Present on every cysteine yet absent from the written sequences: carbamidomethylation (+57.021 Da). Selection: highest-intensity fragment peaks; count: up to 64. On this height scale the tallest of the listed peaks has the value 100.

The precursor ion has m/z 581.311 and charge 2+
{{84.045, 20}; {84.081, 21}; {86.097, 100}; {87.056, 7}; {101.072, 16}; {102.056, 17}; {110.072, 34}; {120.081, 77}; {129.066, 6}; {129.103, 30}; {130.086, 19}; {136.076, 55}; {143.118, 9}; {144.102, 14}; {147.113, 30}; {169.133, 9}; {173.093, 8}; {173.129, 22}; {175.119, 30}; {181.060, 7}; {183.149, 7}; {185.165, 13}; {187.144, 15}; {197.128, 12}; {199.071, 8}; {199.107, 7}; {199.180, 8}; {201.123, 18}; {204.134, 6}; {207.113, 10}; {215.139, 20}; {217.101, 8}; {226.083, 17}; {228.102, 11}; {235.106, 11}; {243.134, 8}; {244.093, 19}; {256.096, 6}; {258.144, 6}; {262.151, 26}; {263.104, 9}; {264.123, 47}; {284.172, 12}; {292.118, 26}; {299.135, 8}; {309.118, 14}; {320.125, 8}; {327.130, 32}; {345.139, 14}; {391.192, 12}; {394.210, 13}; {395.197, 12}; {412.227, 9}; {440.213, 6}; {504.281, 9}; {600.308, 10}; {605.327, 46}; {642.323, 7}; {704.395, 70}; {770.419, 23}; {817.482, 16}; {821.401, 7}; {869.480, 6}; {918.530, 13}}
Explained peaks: [(175.119, "y1 +R"), (262.151, "y2 +S"), (391.192, "y3 +E"), (504.281, "y4 +L"), (605.327, "y5 +T"), (704.395, "y6 +V"), (817.482, "y7 +I"), (918.530, "y8 +T"), (244.093, "b2 +EN"), (345.139, "b3 +T"), (226.083, "b2-H2O"), (327.130, "b3-H2O"), (440.213, "b4-H2O"), (102.056, "a1"), (84.045, "Imm-E-H2O"), (86.097, "Imm-L/I"), (87.056, "Imm-N")]
Interpretation: ENTIVTLESR
Estimated confidence: 0.99
Modifications: none; Molecular formula: C48H84N14O19; Calculated monoisotopic mass: 1160.6037 Da; Intensity explained: 38%; Backbone bonds with an ion: 8 of 9; Protein match: HoloCentric chromosome binding Protein (hcp-1, O76447); Location: 1242-1251; Protein's organism: Caenorhabditis elegans; Precursor neutral mass: 1160.607 Da; Stretches of unproven order: E1-N2

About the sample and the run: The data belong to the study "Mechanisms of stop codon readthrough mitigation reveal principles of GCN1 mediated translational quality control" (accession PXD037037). Organisms in this study: Caenorhabditis elegans and Homo sapiens. The digesting enzyme was trypsin. The measurements used Q Exactive HF as the mass spectrometer and HCD for fragmentation.